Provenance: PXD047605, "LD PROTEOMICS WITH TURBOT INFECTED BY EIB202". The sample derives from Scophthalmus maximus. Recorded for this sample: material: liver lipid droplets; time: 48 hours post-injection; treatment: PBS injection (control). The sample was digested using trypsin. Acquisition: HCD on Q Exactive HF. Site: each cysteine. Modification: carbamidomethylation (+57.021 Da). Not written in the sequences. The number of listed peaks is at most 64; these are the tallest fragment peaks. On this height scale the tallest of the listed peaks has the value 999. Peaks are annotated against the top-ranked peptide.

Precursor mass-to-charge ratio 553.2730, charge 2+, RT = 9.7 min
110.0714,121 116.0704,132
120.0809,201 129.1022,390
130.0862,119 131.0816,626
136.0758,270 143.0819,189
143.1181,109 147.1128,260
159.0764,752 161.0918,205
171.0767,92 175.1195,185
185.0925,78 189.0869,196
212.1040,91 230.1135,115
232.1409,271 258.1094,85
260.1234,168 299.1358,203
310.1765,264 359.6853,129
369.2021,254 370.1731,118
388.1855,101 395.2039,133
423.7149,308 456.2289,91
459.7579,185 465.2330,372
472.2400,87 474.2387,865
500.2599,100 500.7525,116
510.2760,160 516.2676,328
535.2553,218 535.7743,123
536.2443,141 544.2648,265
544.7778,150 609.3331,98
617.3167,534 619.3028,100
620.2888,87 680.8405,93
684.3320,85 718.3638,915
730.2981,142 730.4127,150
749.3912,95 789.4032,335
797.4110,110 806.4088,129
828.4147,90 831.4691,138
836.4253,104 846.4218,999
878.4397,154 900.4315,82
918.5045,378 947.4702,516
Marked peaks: 175.1195 y_1 +R, 232.1409 y_2 +G, 369.2021 y_3 +H, 516.2676 y_4 +F, 617.3167 y_5 +T, 718.3638 y_6 +T, 359.6853 y_6 2+, 789.4032 y_7 +A, 395.2039 y_7 2+, 846.4218 y_8 +G, 423.7149 y_8 2+, 947.4702 y_9 +T, 474.2387 y_9 2+, 159.0764 b_2 +SA, 260.1234 b_3 +T, 388.1855 b_5 +GA, 828.4147 y_8-H2O, 465.2330 y_9-H2O 2+, 500.7525 y_10-H2O 2+, 299.1358 b_4-H2O, 370.1731 b_5-H2O, 131.0816 a_2, 544.2648 p-H2O 2+, 212.1040 internal-ATG-H2O, 230.1135 internal-ATG, 110.0714 Imm-H, 120.0809 Imm-F
Peptide: SATGATTFHGR
Chance of being right: 0.99
Calculated monoisotopic mass: 1104.5312 Da
Precursor error: +0.2 ppm
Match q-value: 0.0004
Cleavage: one end was not made by the enzyme
Residues the ladder does not order: S1-A2